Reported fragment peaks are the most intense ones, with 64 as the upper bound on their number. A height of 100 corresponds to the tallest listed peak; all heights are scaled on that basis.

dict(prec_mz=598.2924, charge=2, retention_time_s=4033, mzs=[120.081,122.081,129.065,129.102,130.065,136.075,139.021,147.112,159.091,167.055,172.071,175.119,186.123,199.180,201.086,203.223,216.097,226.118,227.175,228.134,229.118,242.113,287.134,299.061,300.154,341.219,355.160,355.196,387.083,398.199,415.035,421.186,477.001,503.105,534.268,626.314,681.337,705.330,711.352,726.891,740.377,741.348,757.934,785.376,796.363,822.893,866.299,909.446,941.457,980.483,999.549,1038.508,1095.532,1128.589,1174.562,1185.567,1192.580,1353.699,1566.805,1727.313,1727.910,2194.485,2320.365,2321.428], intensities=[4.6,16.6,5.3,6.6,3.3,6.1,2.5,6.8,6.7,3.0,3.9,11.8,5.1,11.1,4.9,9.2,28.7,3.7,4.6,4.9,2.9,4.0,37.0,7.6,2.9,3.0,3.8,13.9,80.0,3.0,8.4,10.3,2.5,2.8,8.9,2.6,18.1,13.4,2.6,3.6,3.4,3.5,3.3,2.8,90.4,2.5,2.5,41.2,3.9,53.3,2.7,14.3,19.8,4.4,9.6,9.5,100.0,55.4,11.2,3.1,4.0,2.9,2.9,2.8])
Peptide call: TNAIDFLMDR [very strong, 99%]
Mods: none; Elemental formula: C51H82N14O17S; Calculated monoisotopic mass: 1194.5703 Da; Error: -0.1 ppm; Matched intensity: 37%; Source protein: UDP-glucose:glycoprotein glucosyltransferase 2 (UGGT2, Q9NYU1); Residues: 666-675; Residues the ladder does not order: T1-N2, M8-D9
Annotation: 120.081: F immonium, 175.119: y1, 216.097: b2, 287.134: b3, 300.154: internal-AID, 421.186: y3, 534.268: y4, 681.337: y5, 796.363: y6, 909.446: y7, 980.483: y8

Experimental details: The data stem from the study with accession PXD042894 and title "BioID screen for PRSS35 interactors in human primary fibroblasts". The sample analysed here came from Homo sapiens. Experimental condition: strain: primary fibroblasts; material: cells; genotype: doxycycline-inducible PRSS35-BirA-HA; treatment: doxycycline + biotin; dose: 20 ng/ml doxycycline, 50 uM biotin; time: 16 h pre-treatment then 24 h with biotin; extract: streptavidin pull-down of biotinylated proteins. Digested with trypsin. Instrument: Q Exactive HF.